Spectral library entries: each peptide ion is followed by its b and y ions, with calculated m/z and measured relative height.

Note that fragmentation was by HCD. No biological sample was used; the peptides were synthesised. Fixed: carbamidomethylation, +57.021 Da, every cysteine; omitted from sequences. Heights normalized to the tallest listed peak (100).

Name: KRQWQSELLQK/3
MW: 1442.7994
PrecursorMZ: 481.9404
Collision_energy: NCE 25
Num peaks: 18
147.113 67 y(1)
275.171 19 y(2)
300.174 19 b(4)(2+)
364.204 19 b(5)(2+)
388.255 19 y(3)
407.720 10 b(6)(2+)
472.241 43 b(7)(2+)
501.340 33 y(4)
528.783 81 b(8)(2+)
585.325 90 b(9)(2+)
599.341 5 b(4)
630.382 24 y(5)
649.354 62 b(10)(2+)
658.359 48 y(10)(2+)
717.414 100 y(6)
727.400 10 b(5)
845.473 10 y(7)
1056.558 5 b(8)

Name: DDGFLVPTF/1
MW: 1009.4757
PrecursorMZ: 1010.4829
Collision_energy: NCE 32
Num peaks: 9
166.086 4 y(1)
231.061 8 b(2)
267.134 32 y(2)
288.083 69 b(3)
364.187 74 y(3)
435.151 100 b(4)
463.255 9 y(4)
548.235 36 b(5)
647.304 2 b(6)

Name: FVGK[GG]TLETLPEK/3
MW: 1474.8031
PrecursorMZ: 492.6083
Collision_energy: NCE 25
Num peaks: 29
147.113 7 y(1)
187.108 1 y(3)(2+)
243.650 1 y(4)(2+)
247.144 42 b(2)
273.655 2 b(4)(2+)
276.155 3 y(2)
294.174 2 y(5)(2+)
304.166 2 b(3)
324.179 2 b(5)(2+)
358.695 2 y(6)(2+)
373.208 98 y(3)
380.721 7 b(6)(2+)
415.237 3 y(7)(2+)
445.243 4 b(7)(2+)
465.761 1 y(8)(2+)
486.292 24 y(4)
495.766 3 b(8)(2+)
546.303 5 b(4)
586.830 21 y(9)(2+)
587.340 64 y(5)
615.340 100 y(10)(2+)
647.351 11 b(5)
664.875 23 y(11)(2+)
716.383 65 y(6)
760.435 7 b(6)
829.467 17 y(7)
889.478 4 b(7)
930.514 26 y(8)
990.525 4 b(8)

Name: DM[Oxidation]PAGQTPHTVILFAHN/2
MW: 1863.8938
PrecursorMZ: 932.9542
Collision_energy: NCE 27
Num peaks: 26
263.070 20 b(2)
270.120 33 y(2)
341.157 17 y(3)
360.122 4 b(3)
431.159 10 b(4)
488.225 12 y(4)
601.309 13 y(5)
616.240 4 b(6)
689.345 3 b(13)(2+)
714.393 7 y(6)
717.287 9 b(7)
717.878 8 y(13)(2+)
753.397 3 y(14)(2+)
801.923 100 y(15)(2+)
813.462 3 y(7)
866.927 13 b(16)(2+)
875.441 15 y(16)(2+)
914.509 7 y(8)
1051.568 3 y(9)
1052.447 3 b(10)
1148.621 37 y(10)
1151.515 3 b(11)
1249.669 12 y(11)
1264.599 3 b(12)
1377.727 4 y(12)
1434.749 5 y(13)

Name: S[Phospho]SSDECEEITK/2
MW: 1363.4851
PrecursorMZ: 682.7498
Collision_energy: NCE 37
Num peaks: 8
147.113 49 y(1)
248.160 100 y(2)
361.245 28 y(3)
490.287 26 y(4)
619.330 27 y(5)
779.360 64 y(6)
908.403 42 y(7)
1023.430 42 y(8)

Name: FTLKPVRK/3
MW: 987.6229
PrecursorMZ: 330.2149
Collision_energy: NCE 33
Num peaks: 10
147.113 4 y(1)
249.123 1 b(2)
250.171 5 y(4)(2+)
303.214 4 y(2)
314.219 5 y(5)(2+)
402.282 5 y(3)
421.285 2 y(7)(2+)
499.335 100 y(4)
627.430 24 y(5)
740.514 2 y(6)

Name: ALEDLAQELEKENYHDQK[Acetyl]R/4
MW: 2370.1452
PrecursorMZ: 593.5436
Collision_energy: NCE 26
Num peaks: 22
185.128 21 b(2)
314.171 2 b(3)
363.188 3 y(5)(2+)
429.198 3 b(4)
444.720 1 y(6)(2+)
473.283 2 y(3)
544.266 1 y(12)(3+)
586.952 1 y(13)(3+)
588.310 2 y(4)
610.631 26 y(14)(3+)
630.310 3 y(9)(2+)
648.325 12 y(15)(3+)
686.668 38 y(16)(3+)
694.831 5 y(10)(2+)
725.369 3 y(5)
729.682 100 y(17)(3+)
751.373 9 y(11)(2+)
767.377 6 y(18)(3+)
815.895 12 y(12)(2+)
879.924 9 y(13)(2+)
915.442 11 y(14)(2+)
971.984 3 y(15)(2+)

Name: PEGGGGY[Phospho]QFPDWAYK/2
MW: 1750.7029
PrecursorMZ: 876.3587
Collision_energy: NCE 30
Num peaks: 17
147.113 28 y(1)
227.103 28 b(2)
284.124 8 b(3)
310.176 53 y(2)
381.213 26 y(3)
567.293 62 y(4)
682.320 8 y(5)
698.218 14 b(7)
779.372 100 y(6)
826.277 9 b(8)
926.441 32 y(7)
973.345 38 b(9)
1054.499 7 y(8)
1185.425 24 b(11)
1411.572 8 y(11)
1468.593 7 y(12)
1525.615 24 y(13)

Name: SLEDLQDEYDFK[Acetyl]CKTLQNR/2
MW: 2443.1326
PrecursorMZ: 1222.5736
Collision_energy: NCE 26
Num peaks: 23
330.166 8 b(3)
417.220 12 y(3)
445.193 27 b(4)
530.305 28 y(4)
558.277 10 b(5)
631.352 38 y(5)
686.336 10 b(6)
759.447 31 y(6)
801.362 12 b(7)
822.396 10 y(12)(2+)
879.909 13 y(13)(2+)
919.478 36 y(7)
930.405 11 b(8)
943.939 14 y(14)(2+)
1000.481 100 y(15)(2+)
1057.994 46 y(16)(2+)
1089.583 25 y(8)
1122.516 27 y(17)(2+)
1208.495 32 b(10)
1236.652 79 y(9)
1351.679 13 y(10)
1514.742 17 y(11)
1643.785 11 y(12)

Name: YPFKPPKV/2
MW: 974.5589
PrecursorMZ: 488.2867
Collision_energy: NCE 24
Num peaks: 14
118.086 2 y(1)
246.181 4 y(2)
261.123 13 b(2)
358.229 5 y(6)(2+)
406.755 100 y(7)(2+)
408.192 3 b(3)
429.747 32 b(7)(2+)
440.287 17 y(4)
536.287 5 b(4)
568.382 7 y(5)
715.450 31 y(6)
730.392 2 b(6)
812.503 15 y(7)
858.487 2 b(7)

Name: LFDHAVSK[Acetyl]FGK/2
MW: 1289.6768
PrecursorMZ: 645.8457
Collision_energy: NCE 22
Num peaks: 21
147.113 8 y(1)
204.134 22 y(2)
261.160 10 b(2)
351.203 20 y(3)
376.187 12 b(3)
458.256 62 y(8)(2+)
513.246 24 b(4)
515.769 100 y(9)(2+)
521.308 7 y(4)
584.283 35 b(5)
589.304 40 y(10)(2+)
608.340 38 y(5)
683.351 35 b(6)
707.409 46 y(6)
770.383 6 b(7)
778.446 45 y(7)
915.505 18 y(8)
940.489 14 b(8)
1030.532 22 y(9)
1087.557 18 b(9)
1144.579 13 b(10)

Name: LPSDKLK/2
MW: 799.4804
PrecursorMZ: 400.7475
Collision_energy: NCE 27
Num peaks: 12
147.113 3 y(1)
211.144 6 b(2)
260.197 2 y(2)
295.679 2 y(5)(2+)
344.205 100 y(6)(2+)
388.292 4 y(3)
413.203 1 b(4)
503.319 3 y(4)
541.298 6 b(5)
590.351 26 y(5)
654.382 1 b(6)
687.404 39 y(6)

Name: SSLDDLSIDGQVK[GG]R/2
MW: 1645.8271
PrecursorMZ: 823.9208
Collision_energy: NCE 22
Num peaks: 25
175.071 3 b(2)
175.119 16 y(1)
403.182 10 b(4)
417.257 18 y(2)
516.325 11 y(3)
518.209 20 b(5)
622.833 9 y(10)(2+)
631.293 26 b(6)
644.384 6 y(4)
680.347 19 y(11)(2+)
701.405 42 y(5)
718.325 15 b(7)
736.889 17 y(12)(2+)
780.405 3 y(13)(2+)
816.432 83 y(6)
831.409 7 b(8)
929.516 41 y(7)
946.436 13 b(9)
1016.548 100 y(8)
1129.632 19 y(9)
1131.516 4 b(11)
1230.585 5 b(12)
1244.659 10 y(10)
1359.686 6 y(11)
1472.723 9 b(13)

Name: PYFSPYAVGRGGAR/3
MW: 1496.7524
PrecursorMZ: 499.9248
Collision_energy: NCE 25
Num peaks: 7
261.123 16 b(2)
408.192 4 b(3)
495.224 2 b(4)
502.275 18 y(10)(2+)
545.791 27 y(11)(2+)
619.325 100 y(12)(2+)
700.857 40 y(13)(2+)